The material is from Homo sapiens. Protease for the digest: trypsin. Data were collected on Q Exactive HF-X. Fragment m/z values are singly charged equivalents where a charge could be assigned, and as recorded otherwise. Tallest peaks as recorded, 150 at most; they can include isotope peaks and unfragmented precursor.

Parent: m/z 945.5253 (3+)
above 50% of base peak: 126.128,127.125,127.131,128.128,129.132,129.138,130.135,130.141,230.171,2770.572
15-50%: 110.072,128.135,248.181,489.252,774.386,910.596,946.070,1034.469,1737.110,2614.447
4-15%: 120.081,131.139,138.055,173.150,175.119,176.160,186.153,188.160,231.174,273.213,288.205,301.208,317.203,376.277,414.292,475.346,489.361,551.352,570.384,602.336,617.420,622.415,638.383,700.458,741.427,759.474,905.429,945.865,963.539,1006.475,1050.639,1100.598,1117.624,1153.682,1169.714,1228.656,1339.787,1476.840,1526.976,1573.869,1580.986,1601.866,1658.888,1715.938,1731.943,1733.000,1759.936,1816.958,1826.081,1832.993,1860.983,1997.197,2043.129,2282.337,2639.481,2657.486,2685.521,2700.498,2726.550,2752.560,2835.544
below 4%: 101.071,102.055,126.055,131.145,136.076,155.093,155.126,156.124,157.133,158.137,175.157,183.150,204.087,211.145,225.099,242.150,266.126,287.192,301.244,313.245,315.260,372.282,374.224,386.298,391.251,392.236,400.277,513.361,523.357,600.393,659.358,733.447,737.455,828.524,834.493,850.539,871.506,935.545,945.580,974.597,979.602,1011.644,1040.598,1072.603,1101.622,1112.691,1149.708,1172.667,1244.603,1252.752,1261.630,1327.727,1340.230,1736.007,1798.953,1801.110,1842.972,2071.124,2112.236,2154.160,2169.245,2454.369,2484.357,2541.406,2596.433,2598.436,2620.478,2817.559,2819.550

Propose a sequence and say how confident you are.
[TMT6plex]-SGDLGDMEPLK[TMT6plex]GTTPLM[Oxidation]QK[TMT6plex]I
How sure: 0.99
Not ruled out: n/a

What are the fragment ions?
489.361	y2
617.420	y3
974.597	y6
1801.110	y12
317.203	b1
374.224	b2
489.252	b3
602.336	b4
659.358	b5
774.386	b6
905.429	b7
1034.469	b8
1244.603	b10
1601.866	b11
1658.888	b12
1759.936	b13
1860.983	b14
2071.124	b16
600.393	y3-NH3
700.458	y4-CH4SO
910.596	y6-CH4SO
1011.644	y7-CH4SO
1112.691	y8-CH4SO
1169.714	y9-CH4SO
1526.976	y10-CH4SO
1737.110	y12-CH4SO
1997.197	y14-CH4SO
2169.245	y16-CH4SO
2282.337	y17-CH4SO
2454.369	y19-CH4SO
1842.972	b14-H2O
2154.160	b17-CH4SO
2639.481	b19-CH4SO
1006.475	a8
1573.869	a11
1731.943	a13
1832.993	a14
2043.129	a16
101.071	imm(Q)
102.055	imm(E)
230.171	intact tag
126.128	tag reporter
127.125	tag reporter
127.131	tag reporter
128.128	tag reporter
128.135	tag reporter
129.132	tag reporter
129.138	tag reporter
130.135	tag reporter
130.141	tag reporter
131.139	tag reporter
131.145	tag reporter
231.174	intact tag iso1

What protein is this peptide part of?
Isoform 1AC of Catenin delta-1 (CTNND1, O60716-3), residues 920 to 939.

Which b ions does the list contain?
b1, b2, b3, b4, b5, b6, b7, b8, b10, b11, b12, b13, b14 and b16.

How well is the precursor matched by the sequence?
The calculated value is m/z 945.5252, and the resulting error is +0.1 ppm.

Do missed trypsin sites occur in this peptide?
2 found, after K11 and K19.